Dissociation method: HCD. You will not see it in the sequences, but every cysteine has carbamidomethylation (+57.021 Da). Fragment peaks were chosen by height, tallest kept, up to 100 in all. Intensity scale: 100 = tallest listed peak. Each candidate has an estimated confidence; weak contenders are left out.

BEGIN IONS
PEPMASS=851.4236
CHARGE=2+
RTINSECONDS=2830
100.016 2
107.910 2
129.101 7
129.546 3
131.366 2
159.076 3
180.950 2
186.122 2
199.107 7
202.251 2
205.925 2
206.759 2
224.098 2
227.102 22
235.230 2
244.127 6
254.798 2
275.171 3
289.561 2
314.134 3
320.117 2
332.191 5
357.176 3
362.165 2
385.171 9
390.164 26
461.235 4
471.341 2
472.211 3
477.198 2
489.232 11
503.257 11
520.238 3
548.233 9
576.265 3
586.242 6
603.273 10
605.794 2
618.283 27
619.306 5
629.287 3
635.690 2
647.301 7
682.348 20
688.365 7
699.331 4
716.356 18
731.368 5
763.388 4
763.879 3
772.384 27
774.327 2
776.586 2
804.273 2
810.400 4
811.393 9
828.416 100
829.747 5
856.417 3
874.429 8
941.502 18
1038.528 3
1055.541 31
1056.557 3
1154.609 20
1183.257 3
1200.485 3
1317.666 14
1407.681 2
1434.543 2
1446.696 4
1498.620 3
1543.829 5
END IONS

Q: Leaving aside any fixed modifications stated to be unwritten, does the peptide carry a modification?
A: Yes, the peptide is modified: deamidation on N11.

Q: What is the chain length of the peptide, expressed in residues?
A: 16 residues in total.

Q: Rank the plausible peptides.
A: {"ASPEYVNLPIN[Deamidated]GNGKQ": 0.95}

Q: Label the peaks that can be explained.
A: b2 = 159.076 | int. GK = 186.122 | int. PE-CO = 199.107 | int. PE = 227.102 | y2 = 275.171 | int. SPE = 314.134 | y3 = 332.191 | a4 = 357.176 | b4 = 385.171 | int. PEY = 390.164 | int. SPEY = 477.198 | int. PEYV = 489.232 | y5 = 503.257 | a5 = 520.238 | b5 = 548.233 | int. PEYVN = 603.273 | y6 = 618.283 | a6 = 619.306 | b6-H2O = 629.287 | b6 = 647.301 | int. PEYVNL = 716.356 | y7 = 731.368 | y14-H2O++ = 763.388 | y14-NH3++ = 763.879 | y14++ = 772.384 | y8-NH3 = 811.393 | y8 = 828.416 | b8-H2O = 856.417 | b8 = 874.429 | y9 = 941.502 | y10-NH3 = 1038.528 | y10 = 1055.541 | y11 = 1154.609 | y12 = 1317.666

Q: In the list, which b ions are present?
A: b2, b4, b5, b6 and b8.

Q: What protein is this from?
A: Glutathione S-transferase P (GSTP1, P09211), residues 195 to 210.